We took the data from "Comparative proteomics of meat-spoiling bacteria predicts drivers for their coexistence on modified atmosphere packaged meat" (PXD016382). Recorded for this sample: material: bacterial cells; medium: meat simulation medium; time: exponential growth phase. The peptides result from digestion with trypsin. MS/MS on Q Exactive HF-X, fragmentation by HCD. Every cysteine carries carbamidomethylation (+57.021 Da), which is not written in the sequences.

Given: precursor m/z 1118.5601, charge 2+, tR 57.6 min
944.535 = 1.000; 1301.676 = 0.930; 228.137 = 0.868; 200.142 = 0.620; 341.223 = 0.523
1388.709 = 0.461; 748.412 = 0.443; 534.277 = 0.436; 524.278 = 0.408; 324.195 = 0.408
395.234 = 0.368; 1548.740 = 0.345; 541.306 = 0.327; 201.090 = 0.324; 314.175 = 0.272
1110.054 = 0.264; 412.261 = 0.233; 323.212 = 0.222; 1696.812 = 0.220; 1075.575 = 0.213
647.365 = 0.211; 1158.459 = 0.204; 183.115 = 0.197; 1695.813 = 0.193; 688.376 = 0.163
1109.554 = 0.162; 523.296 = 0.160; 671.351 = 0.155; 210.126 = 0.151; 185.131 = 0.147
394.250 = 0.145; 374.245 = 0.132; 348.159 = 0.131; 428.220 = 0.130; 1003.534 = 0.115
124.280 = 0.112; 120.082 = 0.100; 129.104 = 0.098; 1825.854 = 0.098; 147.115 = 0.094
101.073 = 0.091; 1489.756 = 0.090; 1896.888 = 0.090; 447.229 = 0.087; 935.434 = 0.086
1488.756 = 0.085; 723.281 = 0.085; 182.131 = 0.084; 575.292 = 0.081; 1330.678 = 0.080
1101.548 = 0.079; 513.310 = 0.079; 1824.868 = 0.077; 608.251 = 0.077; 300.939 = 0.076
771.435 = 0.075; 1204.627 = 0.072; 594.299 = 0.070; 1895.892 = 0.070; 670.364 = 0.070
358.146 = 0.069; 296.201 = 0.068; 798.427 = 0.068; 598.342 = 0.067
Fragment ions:
mz,ion
147.12,y1+ +K
374.25,y3+ +NL
534.28,y4+ +C
647.37,y5+ +L
748.41,y6+ +T
944.54,y8+ +PV
1075.58,y9+ +M
1204.63,y10+ +E
1301.68,y11+ +P
1388.71,y12+ +S
1548.74,y13+ +C
1695.81,y14+ +F
1824.87,y15+ +E
1895.89,y16+ +A
228.14,b2+ +QV
341.22,b3+ +I
412.26,b4+ +A
541.31,b5+ +E
688.38,b6+ +F
935.43,b8+ +CS
129.10,y1-H2O+
594.30,y10-NH3++
210.13,b2-H2O+
323.21,b3-H2O+
324.20,b3-NH3+
394.25,b4-H2O+
395.23,b4-NH3+
523.30,b5-H2O+
524.28,b5-NH3+
670.36,b6-H2O+
671.35,b6-NH3+
101.07,a1+
200.14,a2+
513.31,a5+
1109.55,prec-H2O++
1110.05,prec-NH3++
185.13,int(IA)
201.09,int(AE)
314.18,int(IAE)
348.16,int(AEF)
358.15,int(PEM)
120.08,imm(F)
1696.81,y14+ 13C
1896.89,y16+ 13C
Suggested sequence: QVIAEFCSPEMPVTLCNLK
Conf.: 99%
Also possible: none
Chemical formula: C97H158N24O30S3 | Precursor error: +14.2 ppm | Explained intensity: 86% | Bonds covered: 15 of 18 | Neutral mass: 2235.106 Da